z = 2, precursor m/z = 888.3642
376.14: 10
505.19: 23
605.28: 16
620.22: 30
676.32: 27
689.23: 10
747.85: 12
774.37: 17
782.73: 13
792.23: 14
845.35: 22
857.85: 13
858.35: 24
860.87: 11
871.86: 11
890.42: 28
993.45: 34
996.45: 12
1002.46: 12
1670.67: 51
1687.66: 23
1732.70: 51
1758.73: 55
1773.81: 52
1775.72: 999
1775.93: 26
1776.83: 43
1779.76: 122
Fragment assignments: y5 605.28, y6 +A 676.32, y9 +STE 993.45, b3 +PYD 376.14, b4 +E 505.19, b5 +D 620.22, precursor 1775.72
First choice: PYDEDYSTEADDVTR
Confidence: highly likely
PTMs: none; Elemental formula: C74H106N18O33; Bond coverage: 6 of 14; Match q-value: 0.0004; Protein: Pyruvate flavodoxin/ferredoxin oxidoreductase domain protein (Amuc_0799, B2UQ98); Protein positions: 418-432; Protein's organism: Akkermansia muciniphila; Peptide ends: one end was not made by the enzyme

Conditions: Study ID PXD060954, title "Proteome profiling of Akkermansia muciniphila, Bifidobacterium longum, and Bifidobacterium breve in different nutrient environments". Material from Akkermansia muciniphila ATCC BAA-835 was analysed. Conditions of this sample: strain: ATCC BAA-835; treatment: monoculture; medium: BHI base medium; material: cell pellet; time: 24 h. Proteins were cut into peptides with trypsin. What were the spectra measured on? timsTOF Pro.